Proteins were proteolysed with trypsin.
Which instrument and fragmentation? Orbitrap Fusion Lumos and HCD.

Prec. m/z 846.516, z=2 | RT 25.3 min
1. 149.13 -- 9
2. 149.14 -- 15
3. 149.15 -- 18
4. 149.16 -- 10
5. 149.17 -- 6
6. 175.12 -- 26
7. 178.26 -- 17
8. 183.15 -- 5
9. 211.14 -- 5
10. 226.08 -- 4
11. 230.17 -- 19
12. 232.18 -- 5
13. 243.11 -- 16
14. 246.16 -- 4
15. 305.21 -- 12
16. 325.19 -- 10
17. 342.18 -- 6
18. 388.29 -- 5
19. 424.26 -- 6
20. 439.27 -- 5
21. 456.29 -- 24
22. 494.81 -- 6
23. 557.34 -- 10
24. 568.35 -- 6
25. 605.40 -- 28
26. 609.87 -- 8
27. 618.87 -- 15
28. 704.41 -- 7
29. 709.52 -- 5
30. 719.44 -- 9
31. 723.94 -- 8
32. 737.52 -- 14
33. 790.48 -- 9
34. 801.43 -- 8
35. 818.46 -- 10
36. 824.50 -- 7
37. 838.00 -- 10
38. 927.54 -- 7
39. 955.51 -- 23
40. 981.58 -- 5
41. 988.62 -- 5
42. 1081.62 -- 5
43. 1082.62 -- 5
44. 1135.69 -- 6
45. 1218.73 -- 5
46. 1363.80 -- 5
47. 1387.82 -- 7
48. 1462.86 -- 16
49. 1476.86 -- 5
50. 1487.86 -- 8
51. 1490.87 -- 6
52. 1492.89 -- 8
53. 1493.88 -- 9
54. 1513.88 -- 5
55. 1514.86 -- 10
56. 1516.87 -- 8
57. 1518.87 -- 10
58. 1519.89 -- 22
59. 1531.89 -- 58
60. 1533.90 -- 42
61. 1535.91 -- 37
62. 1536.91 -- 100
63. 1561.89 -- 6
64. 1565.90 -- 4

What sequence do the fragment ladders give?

The precursor m/z of 846.516 at charge 2+ translates to a neutral mass of 1691.017 Da.

Stepping through the y ions from the C-terminus, beginning from water plus a proton (19.018):
y1 175.12: +156.10 = R
y2 246.16: +71.04 = A
y4 456.29: +210.13 = possibly L/I + P
y5 557.34: +101.05 = T
y6 704.41: +147.07 = F
y7 818.46: +114.05 = N
y8 955.51: +137.05 = H
What is left from the last y ion to MH+: 736.51 = K(+304.21) with the terminal +304.21

b series, read from the N-terminus, beginning at a proton (1.007):
b1 737.52: +736.51 = K(+304.21) with the terminal +304.21
b3 988.62: +251.10 = possibly H + N
b4 1135.69: +147.07 = F

The steps fix (tmtpro)-K(tmtpro)HNFT{210.13}AR, where a mass stands for residues that they leave open.

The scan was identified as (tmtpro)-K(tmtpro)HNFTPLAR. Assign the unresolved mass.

- PL: calculated 210.137, observed 210.13
Total: 1691.013 Da calculated, 1691.017 Da from the precursor.

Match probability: 99%
Ions assigned: 175.12 = y1 | 246.16 = y2 | 305.21 = whole tag | 439.27 = y4-NH3 | 456.29 = y4 | 557.34 = y5 | 568.35 = b4++ | 609.87 = b5-H2O++ | 618.87 = b5++ | 704.41 = y6 | 709.52 = a1 | 723.94 = b7++ | 737.52 = b1 | 801.43 = y7-NH3 | 818.46 = y7 | 838.00 = precursor-NH3++ | 955.51 = y8 | 988.62 = b3 | 1135.69 = b4 | 1218.73 = b5-H2O